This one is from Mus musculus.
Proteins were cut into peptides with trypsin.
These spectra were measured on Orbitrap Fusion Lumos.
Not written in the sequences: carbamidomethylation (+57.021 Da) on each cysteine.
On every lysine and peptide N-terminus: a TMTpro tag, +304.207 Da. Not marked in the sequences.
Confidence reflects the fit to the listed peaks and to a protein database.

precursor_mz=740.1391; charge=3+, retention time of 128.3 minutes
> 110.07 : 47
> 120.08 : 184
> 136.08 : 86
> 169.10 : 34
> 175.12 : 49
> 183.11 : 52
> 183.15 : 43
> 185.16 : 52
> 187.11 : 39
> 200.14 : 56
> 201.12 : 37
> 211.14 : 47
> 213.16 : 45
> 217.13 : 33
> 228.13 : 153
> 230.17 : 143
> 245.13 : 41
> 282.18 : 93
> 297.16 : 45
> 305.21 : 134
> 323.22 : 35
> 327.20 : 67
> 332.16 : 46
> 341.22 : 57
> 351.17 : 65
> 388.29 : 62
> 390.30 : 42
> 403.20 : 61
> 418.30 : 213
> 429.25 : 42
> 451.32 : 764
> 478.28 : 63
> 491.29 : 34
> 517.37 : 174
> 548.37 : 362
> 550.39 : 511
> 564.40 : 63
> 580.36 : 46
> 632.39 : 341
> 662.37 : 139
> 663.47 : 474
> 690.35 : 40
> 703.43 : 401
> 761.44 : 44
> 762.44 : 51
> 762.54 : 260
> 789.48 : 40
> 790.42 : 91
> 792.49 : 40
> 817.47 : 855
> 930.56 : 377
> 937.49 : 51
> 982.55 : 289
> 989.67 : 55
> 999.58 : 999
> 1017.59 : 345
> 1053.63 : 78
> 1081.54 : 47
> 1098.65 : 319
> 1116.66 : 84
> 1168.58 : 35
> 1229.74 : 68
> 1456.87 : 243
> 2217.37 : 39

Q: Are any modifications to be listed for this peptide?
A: None to report.

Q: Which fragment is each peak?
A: 451.32 -> y1 +K, 550.39 -> y2 +V, 663.47 -> y3 +I, 762.54 -> y4 +V, 989.67 -> y6 +NL, 418.30 -> b1 +I, 517.37 -> b2 +V, 632.39 -> b3 +D, 703.43 -> b4 +A, 817.47 -> b5 +N, 930.56 -> b6 +L, 1017.59 -> b7 +S, 1116.66 -> b8 +V, 1229.74 -> b9 +L, 1456.87 -> b11 +NL, 999.58 -> b7-H2O, 1098.65 -> b8-H2O, 390.30 -> a1, 789.48 -> a5, 169.10 -> internal SV-H2O, 183.11 -> internal LS-H2O, 185.16 -> internal VL-CO, 187.11 -> internal SV, 200.14 -> internal NL-CO, 201.12 -> internal LS, 213.16 -> internal VL, 228.13 -> internal NL, 327.20 -> internal VLN, 341.22 -> internal LNL, 305.21 -> whole tag

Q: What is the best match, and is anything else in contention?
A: IVDANLSVLNLVIVK (0.99)

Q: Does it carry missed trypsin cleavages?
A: Missed cleavages: none.

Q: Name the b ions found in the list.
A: b1, b2, b3, b4, b5, b6, b7, b8, b9 and b11.

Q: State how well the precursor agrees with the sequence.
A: Taking 740.1392 as the calculated m/z, the error equals -0.1 ppm.

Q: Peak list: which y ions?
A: y1, y2, y3, y4 and y6.